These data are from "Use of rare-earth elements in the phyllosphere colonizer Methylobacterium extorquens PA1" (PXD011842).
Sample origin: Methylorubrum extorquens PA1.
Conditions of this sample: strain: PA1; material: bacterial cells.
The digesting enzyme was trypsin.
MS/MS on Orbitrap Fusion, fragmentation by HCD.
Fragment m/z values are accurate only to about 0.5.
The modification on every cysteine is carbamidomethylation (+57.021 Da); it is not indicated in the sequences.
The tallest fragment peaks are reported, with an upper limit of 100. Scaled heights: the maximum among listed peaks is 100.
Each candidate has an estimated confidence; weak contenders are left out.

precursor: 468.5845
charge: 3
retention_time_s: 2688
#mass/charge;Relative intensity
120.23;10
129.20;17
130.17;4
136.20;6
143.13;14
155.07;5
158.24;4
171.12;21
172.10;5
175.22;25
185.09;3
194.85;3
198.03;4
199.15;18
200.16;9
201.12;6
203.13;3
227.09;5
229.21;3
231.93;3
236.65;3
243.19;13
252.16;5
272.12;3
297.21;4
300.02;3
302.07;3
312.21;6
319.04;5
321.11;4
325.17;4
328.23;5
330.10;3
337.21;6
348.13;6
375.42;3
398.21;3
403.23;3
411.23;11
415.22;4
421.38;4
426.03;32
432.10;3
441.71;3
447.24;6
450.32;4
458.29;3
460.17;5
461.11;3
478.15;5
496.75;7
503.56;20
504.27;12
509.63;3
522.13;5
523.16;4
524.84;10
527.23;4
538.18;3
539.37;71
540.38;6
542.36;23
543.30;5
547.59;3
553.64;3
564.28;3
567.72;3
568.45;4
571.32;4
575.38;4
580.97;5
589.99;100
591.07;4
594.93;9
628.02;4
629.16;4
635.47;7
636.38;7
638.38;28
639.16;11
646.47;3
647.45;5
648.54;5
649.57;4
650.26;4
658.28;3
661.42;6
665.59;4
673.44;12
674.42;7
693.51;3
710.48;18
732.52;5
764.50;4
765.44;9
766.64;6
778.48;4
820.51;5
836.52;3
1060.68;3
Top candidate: GAPTASGLAAEFRR - almost certain
PTMs: none
Calculated mass: 1402.7317 Da
Explained intensity: 40%
Order not fixed by the main ion series: G1-A2, S6-G7, L8-R13
Annotation:
- y1 +R, 175.22
- y9^2, 504.27
- y10^2 +A, 539.37
- y11^2 +T, 589.99
- y12^2 +P, 638.38
- y12^3, 426.03
- b2 +GA, 129.20
- b5 +PTA, 398.21
- b7 +SG, 542.36
- immonium F, 120.23
- b7 isotope, 543.30